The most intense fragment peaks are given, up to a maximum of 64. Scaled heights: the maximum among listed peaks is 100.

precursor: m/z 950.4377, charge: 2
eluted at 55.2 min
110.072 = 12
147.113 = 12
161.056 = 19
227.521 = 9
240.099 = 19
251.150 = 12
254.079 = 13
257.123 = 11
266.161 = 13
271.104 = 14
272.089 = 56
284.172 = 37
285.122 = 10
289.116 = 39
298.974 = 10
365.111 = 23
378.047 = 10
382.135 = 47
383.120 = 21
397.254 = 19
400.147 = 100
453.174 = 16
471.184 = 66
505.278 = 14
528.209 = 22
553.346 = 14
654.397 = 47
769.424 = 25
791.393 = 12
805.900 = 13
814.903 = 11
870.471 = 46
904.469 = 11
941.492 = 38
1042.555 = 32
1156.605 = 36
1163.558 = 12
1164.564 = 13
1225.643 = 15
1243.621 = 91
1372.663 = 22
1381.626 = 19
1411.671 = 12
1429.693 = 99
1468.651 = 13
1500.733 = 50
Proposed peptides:
* [+27.9949]-DQQAGESNTATDTGVIHK [85%]
PTMs: formylation on the N-terminus
Formula: C76H122N24O33
Precursor error: +0.1 ppm
Explained intensity: 76%
Bond coverage: 14 of 17
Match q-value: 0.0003
Protein match: Mitochondrial escape protein 2 (YME2, P32843)
Position in protein: 53-70
Taxon: Saccharomyces cerevisiae
Annotated peaks:
147.113,y1
284.172,y2
397.254,y3
553.346,y5
654.397,y6
769.424,y7
870.471,y8
1042.555,y10
1156.605,y11
1243.621,y12
1372.663,y13
1429.693,y14
1500.733,y15
814.903,y16^2
272.089,b2
400.147,b3
471.184,b4
528.209,b5
266.161,y2-H2O
1411.671,y14-H2O
805.900,y16-H2O^2
254.079,b2-H2O
382.135,b3-H2O
383.120,b3-NH3
453.174,b4-H2O
251.150,int. IH
257.123,int. QQ
110.072,H immonium

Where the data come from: organism=Saccharomyces cerevisiae. Recorded for this sample: material: mitochondria. Protein cleavage by trypsin. Instrument used: Orbitrap Exploris 480.